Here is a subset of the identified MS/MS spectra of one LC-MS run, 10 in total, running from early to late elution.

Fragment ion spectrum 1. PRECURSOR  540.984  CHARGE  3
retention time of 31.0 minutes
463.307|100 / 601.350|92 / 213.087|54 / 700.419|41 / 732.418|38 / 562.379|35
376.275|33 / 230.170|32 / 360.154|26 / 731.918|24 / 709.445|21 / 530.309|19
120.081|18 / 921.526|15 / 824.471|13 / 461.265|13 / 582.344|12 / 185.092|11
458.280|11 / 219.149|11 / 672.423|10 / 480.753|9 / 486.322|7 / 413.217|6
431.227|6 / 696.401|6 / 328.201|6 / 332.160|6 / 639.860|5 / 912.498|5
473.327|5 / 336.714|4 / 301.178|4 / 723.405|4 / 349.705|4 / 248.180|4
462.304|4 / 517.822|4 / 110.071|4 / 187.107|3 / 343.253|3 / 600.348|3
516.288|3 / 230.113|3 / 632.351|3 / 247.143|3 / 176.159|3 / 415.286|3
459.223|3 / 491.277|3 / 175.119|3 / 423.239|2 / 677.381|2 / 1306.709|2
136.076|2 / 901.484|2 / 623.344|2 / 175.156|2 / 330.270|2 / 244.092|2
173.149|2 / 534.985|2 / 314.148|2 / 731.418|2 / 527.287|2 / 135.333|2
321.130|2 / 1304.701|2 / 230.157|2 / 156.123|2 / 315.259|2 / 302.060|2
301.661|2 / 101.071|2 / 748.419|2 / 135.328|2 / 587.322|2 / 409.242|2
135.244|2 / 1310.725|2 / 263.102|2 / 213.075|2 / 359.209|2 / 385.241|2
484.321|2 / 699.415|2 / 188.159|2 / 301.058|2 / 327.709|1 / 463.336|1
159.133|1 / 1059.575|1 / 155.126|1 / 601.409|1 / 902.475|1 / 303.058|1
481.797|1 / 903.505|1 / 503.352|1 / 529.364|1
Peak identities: 376.28 y1, 463.31 y2, 562.38 y3, 709.45 y4, 824.47 y5, 921.53 y6, 461.27 y6^2+, 415.29 b2, 486.32 b3, 601.35 b4, 301.18 b4^2+, 700.42 b5, 912.50 b7, 1059.58 b8, 903.51 y6-H2O, 330.27 a1, 672.42 a5, 534.99 parent-H2O^3+, 185.09 int PD-CO, 187.11 int VS, 213.09 int PD, 219.15 int FV-CO, 244.09 int GAD, 247.14 int FV, 263.10 int DF, 360.15 int PDF, 459.22 int VPDF, 120.08 imm F, 230.17 intact tag
Potential peptides: {"K(tmt)GADVPDFVSK(tmt)": "strong, 95%"}
Modified residues: a TMT 6/10/11-plex tag on K1 and a TMT 6/10/11-plex tag on K11 | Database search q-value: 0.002

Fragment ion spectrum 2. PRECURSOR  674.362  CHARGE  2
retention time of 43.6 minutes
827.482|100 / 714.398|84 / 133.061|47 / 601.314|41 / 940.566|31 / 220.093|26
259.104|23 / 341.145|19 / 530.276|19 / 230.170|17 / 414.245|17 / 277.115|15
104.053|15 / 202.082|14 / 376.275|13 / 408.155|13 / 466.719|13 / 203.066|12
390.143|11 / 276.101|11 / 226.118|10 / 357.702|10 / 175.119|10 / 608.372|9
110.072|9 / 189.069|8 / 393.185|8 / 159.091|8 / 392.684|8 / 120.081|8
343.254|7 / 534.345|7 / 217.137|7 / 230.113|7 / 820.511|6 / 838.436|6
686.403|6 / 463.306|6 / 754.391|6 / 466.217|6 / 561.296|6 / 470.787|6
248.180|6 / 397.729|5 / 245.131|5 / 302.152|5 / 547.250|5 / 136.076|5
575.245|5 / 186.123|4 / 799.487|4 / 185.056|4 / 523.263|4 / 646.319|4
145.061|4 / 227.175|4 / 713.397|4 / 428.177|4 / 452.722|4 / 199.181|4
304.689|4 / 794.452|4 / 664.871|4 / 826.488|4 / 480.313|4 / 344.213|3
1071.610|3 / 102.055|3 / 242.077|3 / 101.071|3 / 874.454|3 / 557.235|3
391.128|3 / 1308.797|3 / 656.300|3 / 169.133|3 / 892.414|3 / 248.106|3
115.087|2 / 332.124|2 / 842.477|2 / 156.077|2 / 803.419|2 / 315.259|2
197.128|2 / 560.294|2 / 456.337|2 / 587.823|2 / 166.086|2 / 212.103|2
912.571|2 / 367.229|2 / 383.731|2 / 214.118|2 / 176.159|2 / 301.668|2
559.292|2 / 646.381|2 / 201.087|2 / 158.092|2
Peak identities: 133.06 y1, 220.09 y2, 277.12 y3, 408.16 y4, 344.21 b1, 530.28 b3, 601.31 b4, 714.40 b5, 827.48 b6, 940.57 b7, 1071.61 b8, 202.08 y2-H2O, 203.07 y2-NH3, 259.10 y3-H2O, 390.14 y4-H2O, 391.13 y4-NH3, 686.40 a5, 799.49 a6, 912.57 a7, 145.06 int GS, 189.07 int MG, 199.18 int IL-CO, 217.14 int IM-CO, 227.18 int IL, 245.13 int IM, 276.10 int MGS, 302.15 int IMG, 104.05 imm M, 230.17 intact tag
Potential peptides: {"(tmt)-NADAILIMGSN": "very strong, 99%"}
Modified residues: a TMT 6/10/11-plex tag on the N-terminus | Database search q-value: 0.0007

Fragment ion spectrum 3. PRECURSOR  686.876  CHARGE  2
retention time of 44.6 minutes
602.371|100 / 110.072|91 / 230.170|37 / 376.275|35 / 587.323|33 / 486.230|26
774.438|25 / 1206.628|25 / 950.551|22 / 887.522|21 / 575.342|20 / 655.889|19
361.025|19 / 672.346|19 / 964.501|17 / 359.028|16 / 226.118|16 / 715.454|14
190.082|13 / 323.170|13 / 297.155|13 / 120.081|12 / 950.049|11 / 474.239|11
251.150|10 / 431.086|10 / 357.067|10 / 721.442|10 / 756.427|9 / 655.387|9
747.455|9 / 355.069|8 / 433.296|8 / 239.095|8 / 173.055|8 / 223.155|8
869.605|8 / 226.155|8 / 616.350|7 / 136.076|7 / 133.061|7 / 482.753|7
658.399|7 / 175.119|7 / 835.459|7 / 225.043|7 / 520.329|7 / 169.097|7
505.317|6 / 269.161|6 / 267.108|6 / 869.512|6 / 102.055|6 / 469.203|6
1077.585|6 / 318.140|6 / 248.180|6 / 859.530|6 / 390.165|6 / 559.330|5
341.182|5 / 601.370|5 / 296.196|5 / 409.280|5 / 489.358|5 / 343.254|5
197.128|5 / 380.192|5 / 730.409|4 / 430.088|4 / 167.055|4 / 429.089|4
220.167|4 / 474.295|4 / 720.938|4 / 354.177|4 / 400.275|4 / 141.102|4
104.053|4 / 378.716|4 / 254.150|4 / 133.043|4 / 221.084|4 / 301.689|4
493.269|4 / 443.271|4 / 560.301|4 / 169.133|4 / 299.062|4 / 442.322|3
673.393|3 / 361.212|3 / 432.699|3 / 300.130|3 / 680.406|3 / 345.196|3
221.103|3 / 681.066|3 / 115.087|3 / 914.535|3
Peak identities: 133.06 y1, 190.08 y2, 318.14 y4, 486.23 y6, 343.25 b1, 400.28 b2, 560.30 b3, 673.39 b4, 774.44 b5, 887.52 b6, 173.06 y2-NH3, 300.13 y4-H2O, 469.20 y6-NH3, 756.43 b5-H2O, 869.51 b6-H2O, 859.53 a6, 133.04 imm C(cam), 230.17 intact tag
Potential peptides: {"(tmt)-LGC(cam)LTIPAGAGN": "strong, 90%"}
Modified residues: a TMT 6/10/11-plex tag on the N-terminus and carbamidomethylation on C3 | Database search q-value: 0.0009

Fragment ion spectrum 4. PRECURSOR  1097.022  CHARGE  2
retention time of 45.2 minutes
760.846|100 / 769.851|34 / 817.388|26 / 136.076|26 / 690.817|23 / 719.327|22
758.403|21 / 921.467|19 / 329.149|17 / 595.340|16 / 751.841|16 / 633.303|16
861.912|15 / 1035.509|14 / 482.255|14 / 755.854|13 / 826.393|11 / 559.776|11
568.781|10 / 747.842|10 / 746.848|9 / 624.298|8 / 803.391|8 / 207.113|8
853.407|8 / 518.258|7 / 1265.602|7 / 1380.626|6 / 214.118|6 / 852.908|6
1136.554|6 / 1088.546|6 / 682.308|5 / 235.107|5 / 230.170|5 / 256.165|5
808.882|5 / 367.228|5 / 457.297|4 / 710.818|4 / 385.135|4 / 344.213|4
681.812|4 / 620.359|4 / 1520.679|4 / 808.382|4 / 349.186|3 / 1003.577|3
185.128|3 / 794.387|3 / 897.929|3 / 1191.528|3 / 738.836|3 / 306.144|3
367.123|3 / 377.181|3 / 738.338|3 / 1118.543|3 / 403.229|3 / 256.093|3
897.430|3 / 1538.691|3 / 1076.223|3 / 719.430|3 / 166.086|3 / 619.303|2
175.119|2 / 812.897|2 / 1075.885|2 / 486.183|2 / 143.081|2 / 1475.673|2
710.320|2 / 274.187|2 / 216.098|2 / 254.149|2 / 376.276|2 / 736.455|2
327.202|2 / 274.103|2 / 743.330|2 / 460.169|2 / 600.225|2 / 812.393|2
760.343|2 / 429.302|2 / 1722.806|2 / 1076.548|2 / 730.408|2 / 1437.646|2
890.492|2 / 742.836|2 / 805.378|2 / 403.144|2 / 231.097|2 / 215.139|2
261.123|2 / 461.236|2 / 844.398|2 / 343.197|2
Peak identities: 166.09 y1, 329.15 y2, 367.23 b1, 482.26 b2, 595.34 b3, 758.40 b4, 921.47 b5, 1035.51 b6, 1136.55 b7, 1265.60 b8, 633.30 b8^2+, 1380.63 b9, 690.82 b9^2+, 1437.65 b10, 719.33 b10^2+, 1538.69 b11, 769.85 b11^2+, 826.39 b12^2+, 1722.81 b13, 861.91 b13^2+, 897.43 b14^2+, 1118.54 b7-H2O, 624.30 b8-H2O^2+, 681.81 b9-H2O^2+, 682.31 b9-NH3^2+, 710.32 b10-H2O^2+, 710.82 b10-NH3^2+, 1520.68 b11-H2O, 760.85 b11-H2O^2+, 817.39 b12-H2O^2+, 852.91 b13-H2O^2+, 730.41 a4, 143.08 int AA, 185.13 int LA, 207.11 int AY-CO, 214.12 int AAA, 215.14 int TL, 216.10 int NT, 231.10 int TE, 235.11 int AY, 256.09 int DGT-H2O, 256.17 int LAA, 274.10 int DGT, 306.14 int AAY, 327.20 int LAAA, 343.20 int GTLA, 377.18 int AAAY, 403.14 int TEDG, 460.17 int NTED, 136.08 imm Y, 230.17 intact tag, 853.41 b13-H2O^2+ isotope, 897.93 b14^2+ isotope
Potential peptides: {"(tmt)-HDIYYNTEDGTLAAAYF": "very strong, 99%"}
Modified residues: a TMT 6/10/11-plex tag on the N-terminus | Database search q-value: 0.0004

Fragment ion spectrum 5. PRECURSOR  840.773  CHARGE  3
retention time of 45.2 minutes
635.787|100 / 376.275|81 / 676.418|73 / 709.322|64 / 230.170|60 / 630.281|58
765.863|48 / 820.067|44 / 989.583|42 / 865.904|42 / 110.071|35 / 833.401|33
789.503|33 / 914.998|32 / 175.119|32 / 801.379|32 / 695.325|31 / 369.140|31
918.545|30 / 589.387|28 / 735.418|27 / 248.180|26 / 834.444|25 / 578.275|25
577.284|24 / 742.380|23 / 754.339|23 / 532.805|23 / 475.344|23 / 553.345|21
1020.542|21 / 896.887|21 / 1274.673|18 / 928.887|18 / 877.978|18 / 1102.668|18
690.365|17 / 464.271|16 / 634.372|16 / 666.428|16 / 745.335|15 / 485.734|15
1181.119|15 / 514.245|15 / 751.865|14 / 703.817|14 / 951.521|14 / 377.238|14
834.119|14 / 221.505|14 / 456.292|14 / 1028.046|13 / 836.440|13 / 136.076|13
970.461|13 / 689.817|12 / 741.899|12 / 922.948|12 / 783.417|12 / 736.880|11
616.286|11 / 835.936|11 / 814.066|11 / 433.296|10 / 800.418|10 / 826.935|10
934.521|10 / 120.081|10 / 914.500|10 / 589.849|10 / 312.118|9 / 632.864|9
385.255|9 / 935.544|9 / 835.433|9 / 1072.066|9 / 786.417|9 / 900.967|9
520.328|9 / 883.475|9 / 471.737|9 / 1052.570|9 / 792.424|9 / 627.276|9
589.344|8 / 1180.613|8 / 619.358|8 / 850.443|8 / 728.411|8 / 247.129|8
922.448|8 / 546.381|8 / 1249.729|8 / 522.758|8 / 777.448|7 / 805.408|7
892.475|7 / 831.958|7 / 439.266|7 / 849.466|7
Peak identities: 376.28 y1, 475.34 y2, 589.39 y3, 676.42 y4, 789.50 y5, 918.55 y6, 989.58 y7, 1102.67 y8, 1249.73 y9, 577.28 b3, 833.40 b5, 970.46 b6, 485.73 b6^2+, 514.25 b7^2+, 578.28 b8^2+, 635.79 b9^2+, 709.32 b10^2+, 765.86 b11^2+, 801.38 b12^2+, 865.90 b13^2+, 922.45 b14^2+, 835.43 y13-NH3^2+, 627.28 b9-NH3^2+, 805.41 a5, 110.07 imm H, 120.08 imm F, 230.17 intact tag, 835.94 y13-NH3^2+ isotope, 836.44 y13-NH3^2+ 2nd isotope, 922.95 b14^2+ isotope
Potential peptides: {"(tmt)-MTDQQHGQDFLAELSNVK(tmt) at M+1": "very strong, 99%"}
Modified residues: a TMT 6/10/11-plex tag on the N-terminus and a TMT 6/10/11-plex tag on K18 | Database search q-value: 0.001

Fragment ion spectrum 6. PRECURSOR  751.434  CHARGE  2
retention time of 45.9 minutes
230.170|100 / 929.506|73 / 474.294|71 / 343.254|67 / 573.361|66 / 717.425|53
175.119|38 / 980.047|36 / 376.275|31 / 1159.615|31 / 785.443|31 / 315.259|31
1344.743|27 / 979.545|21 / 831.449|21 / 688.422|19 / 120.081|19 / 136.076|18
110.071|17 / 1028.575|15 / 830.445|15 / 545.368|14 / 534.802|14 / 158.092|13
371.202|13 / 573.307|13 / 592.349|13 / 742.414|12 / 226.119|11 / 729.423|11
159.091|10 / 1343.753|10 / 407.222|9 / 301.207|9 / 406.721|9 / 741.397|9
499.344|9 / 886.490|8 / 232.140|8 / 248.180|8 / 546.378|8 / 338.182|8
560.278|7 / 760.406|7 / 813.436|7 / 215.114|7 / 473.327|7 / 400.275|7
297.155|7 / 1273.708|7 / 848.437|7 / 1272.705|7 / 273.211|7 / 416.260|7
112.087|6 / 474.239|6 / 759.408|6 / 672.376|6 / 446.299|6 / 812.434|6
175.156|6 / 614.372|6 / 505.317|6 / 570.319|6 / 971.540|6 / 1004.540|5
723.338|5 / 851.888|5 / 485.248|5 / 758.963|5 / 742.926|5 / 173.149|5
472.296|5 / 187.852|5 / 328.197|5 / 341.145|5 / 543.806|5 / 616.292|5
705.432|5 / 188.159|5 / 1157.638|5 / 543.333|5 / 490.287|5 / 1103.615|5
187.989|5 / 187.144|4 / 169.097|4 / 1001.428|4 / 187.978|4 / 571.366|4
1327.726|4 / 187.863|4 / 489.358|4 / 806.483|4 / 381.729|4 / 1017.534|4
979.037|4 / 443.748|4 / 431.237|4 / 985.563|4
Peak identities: 175.12 y1, 232.14 y2, 416.26 y4, 717.43 y7, 929.51 y9, 1028.58 y10, 1159.62 y11, 343.25 b1, 474.29 b2, 573.36 b3, 785.44 b5, 886.49 b6, 985.56 b7, 1157.64 b9, 158.09 y1-NH3, 215.11 y2-NH3, 328.20 y3-NH3, 315.26 a1, 446.30 a2, 545.37 a3, 742.93 parent-NH3^2+, 112.09 imm R-NH3, 230.17 intact tag
Potential peptides: {"(tmt)-LMVPDTVTALGR": "very strong, 99%"}
Modified residues: a TMT 6/10/11-plex tag on the N-terminus | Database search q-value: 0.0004

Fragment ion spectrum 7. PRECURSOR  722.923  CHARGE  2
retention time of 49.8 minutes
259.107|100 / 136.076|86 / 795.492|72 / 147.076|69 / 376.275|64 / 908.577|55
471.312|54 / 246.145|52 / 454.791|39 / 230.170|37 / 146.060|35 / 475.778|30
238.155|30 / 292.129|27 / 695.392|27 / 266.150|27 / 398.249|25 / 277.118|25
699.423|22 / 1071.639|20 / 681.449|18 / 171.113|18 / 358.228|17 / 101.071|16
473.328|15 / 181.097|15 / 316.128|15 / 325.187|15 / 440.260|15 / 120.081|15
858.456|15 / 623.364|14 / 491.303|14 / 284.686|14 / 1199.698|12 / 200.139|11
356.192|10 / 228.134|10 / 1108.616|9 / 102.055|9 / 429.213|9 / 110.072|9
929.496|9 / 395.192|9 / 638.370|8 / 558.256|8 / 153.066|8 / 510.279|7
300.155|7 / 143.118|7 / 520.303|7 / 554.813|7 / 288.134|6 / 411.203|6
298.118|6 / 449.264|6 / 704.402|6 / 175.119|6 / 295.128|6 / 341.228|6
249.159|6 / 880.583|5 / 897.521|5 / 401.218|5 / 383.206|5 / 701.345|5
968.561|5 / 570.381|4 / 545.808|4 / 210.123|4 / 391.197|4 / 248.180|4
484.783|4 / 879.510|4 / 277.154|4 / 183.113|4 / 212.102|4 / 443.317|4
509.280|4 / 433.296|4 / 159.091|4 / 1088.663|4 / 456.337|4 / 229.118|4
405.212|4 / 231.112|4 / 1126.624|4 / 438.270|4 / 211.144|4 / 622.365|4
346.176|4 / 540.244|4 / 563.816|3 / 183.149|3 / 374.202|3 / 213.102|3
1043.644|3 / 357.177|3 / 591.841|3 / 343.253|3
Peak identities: 147.08 y1, 246.15 y2, 374.20 y3, 358.23 b1, 471.31 b2, 681.45 b4, 795.49 b5, 908.58 b6, 1071.64 b7, 1199.70 b8, 228.13 y2-H2O, 229.12 y2-NH3, 356.19 y3-H2O, 357.18 y3-NH3, 443.32 a2, 880.58 a6, 1043.64 a7, 325.19 int PLN, 391.20 int NLY, 405.21 int LYQ, 438.27 int LPLN, 101.07 imm Q, 136.08 imm Y, 230.17 intact tag
Potential peptides: {"(tmt)-QLPLNLYQVQ": "very strong, 99%"}
Modified residues: a TMT 6/10/11-plex tag on the N-terminus | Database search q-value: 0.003

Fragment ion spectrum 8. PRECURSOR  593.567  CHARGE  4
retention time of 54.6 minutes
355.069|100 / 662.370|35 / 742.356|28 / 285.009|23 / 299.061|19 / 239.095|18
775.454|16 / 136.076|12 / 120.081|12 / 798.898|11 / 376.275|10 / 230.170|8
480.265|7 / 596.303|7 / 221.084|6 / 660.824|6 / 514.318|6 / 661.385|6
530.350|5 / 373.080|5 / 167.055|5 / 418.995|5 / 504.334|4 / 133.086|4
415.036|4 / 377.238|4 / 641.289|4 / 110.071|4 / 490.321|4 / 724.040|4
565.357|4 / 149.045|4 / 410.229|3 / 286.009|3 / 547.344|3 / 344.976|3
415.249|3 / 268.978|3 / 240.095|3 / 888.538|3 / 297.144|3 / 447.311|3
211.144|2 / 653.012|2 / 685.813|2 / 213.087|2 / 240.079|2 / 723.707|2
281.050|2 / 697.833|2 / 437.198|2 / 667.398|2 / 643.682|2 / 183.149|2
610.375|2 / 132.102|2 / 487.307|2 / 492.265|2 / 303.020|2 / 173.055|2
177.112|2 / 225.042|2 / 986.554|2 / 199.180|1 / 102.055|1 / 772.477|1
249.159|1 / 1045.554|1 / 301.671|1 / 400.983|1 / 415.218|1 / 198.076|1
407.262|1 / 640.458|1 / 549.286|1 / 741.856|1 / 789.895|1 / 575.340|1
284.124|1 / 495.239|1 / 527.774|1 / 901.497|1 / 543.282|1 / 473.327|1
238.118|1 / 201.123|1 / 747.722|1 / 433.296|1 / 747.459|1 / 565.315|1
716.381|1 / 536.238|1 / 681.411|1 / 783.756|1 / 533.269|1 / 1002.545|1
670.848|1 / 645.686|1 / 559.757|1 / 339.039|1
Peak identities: 132.10 y1, 415.22 y4, 772.48 y5, 527.77 y7^2+, 596.30 y8^2+, 660.82 y9^2+, 742.36 y10^2+, 495.24 y10^3+, 798.90 y11^2+, 377.24 b1, 490.32 b2, 547.34 b3, 662.37 b4, 775.45 b5, 888.54 b6, 653.01 b12^3+, 723.71 b14^3+, 789.90 y11-H2O^2+, 747.46 a5, 284.12 int PDA, 102.06 imm E, 110.07 imm H, 120.08 imm F, 136.08 imm Y, 230.17 intact tag, 724.04 b14^3+ isotope
Potential peptides: {"(tmt)-FLGDIIYEHMEK(tmt)PDAI, carrying a sodium ion in place of a proton (+21.982 Da) at an undetermined site": "strong, 90%"}

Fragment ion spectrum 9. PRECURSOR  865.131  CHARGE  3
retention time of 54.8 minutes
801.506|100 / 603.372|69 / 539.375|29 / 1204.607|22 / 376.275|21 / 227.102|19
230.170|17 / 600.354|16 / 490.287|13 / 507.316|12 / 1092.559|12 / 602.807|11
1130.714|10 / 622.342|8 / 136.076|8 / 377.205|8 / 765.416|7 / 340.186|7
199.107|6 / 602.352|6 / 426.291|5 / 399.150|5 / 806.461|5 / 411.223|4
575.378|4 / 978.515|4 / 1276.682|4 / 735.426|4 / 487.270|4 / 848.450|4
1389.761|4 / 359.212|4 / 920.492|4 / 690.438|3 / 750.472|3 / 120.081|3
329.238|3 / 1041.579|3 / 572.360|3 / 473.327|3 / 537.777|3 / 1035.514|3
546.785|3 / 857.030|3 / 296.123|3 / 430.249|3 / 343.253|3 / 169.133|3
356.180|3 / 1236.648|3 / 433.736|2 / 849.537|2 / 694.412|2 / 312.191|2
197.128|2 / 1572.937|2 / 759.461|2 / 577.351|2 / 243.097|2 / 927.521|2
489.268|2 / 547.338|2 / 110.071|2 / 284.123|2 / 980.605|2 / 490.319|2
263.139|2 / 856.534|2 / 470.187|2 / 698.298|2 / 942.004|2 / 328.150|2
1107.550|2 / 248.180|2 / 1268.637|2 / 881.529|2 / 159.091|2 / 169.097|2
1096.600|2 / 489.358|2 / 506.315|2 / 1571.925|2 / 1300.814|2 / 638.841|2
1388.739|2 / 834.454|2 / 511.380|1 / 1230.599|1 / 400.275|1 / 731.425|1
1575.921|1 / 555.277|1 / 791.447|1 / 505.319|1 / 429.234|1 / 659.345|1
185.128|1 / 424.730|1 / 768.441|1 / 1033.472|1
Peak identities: 376.28 y1, 507.32 y2, 622.34 y3, 735.43 y4, 806.46 y5, 978.52 y7, 1107.55 y8, 1204.61 y9, 602.81 y9^2+, 659.35 y10^2+, 1388.74 y11, 489.27 b2, 602.35 b3, 765.42 b4, 1092.56 b7, 1276.68 b9, 1389.76 b10, 490.29 y2-NH3, 359.21 y4-H2O^2+, 848.45 b5-H2O, 284.12 int PEG, 328.15 int TPE, 340.19 int PEI, 399.15 int PEGD, 411.22 int PEIA, 470.19 int PEGDA, 136.08 imm Y, 230.17 intact tag
Potential peptides: {"(tmt)-QMIYTPEIALPEGDALDMK(tmt)": "very strong, 99%"}
Modified residues: a TMT 6/10/11-plex tag on the N-terminus and a TMT 6/10/11-plex tag on K19 | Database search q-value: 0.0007

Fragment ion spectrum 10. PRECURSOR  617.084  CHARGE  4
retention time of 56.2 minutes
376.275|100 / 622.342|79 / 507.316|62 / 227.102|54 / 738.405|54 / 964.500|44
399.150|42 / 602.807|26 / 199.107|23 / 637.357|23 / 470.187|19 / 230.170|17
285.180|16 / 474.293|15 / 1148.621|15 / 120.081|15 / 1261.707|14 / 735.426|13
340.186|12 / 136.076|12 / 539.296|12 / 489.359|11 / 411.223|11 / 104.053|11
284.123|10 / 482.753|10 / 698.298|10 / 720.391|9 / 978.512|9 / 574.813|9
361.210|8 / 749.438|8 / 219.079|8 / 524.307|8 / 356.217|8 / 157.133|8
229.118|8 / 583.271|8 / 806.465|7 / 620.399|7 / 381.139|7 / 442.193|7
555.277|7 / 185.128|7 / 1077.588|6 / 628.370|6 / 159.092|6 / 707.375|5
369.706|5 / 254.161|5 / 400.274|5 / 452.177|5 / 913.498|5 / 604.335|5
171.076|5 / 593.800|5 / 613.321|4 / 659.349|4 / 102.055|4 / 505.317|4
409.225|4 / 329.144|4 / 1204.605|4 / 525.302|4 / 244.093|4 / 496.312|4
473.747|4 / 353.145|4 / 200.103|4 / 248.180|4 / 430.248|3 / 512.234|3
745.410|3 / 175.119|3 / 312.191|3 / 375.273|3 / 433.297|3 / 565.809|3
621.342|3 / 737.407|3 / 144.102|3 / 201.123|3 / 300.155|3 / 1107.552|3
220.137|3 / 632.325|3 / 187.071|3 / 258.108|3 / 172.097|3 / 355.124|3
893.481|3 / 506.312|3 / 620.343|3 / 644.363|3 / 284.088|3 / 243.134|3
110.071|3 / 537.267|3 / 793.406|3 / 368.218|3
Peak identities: 376.28 y1, 507.32 y2, 254.16 y2^2+, 622.34 y3, 735.43 y4, 368.22 y4^2+, 806.47 y5, 978.51 y7, 1107.55 y8, 1204.61 y9, 602.81 y9^2+, 659.35 y10^2+, 361.21 b1, 474.29 b2, 637.36 b3, 738.41 b4, 964.50 b6, 1077.59 b7, 1148.62 b8, 1261.71 b9, 604.34 y3-H2O, 593.80 y9-H2O^2+, 720.39 b4-H2O, 157.13 int IA-CO, 185.13 int IA, 187.07 int EG, 199.11 int TP, 201.12 int LD-CO, 227.10 int PE, 229.12 int LD, 243.13 int EI, 244.09 int GDA, 284.12 int PEG, 300.16 int DAL, 340.19 int PEI, 399.15 int PEGD, 411.22 int PEIA, 470.19 int PEGDA, 524.31 int PEIAL, 583.27 int PEGDAL, 102.06 imm E, 104.05 imm M, 136.08 imm Y, 230.17 intact tag
Potential peptides: {"(tmt)-MIYTPEIALPEGDALDMK(tmt)": "very strong, 99%"}
Modified residues: a TMT 6/10/11-plex tag on the N-terminus and a TMT 6/10/11-plex tag on K18 | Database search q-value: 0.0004

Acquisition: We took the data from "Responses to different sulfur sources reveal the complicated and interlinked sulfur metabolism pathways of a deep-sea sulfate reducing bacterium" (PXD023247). The sample under study is from Oceanidesulfovibrio marinus. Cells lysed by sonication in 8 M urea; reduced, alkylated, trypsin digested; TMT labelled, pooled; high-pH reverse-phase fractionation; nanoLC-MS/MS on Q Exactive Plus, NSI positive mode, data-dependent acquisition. Experimental condition: run type: fraction series; strain: CS1; material: cells. Proteolysis was carried out with trypsin. Which instrument and fragmentation? Q Exactive Plus and HCD.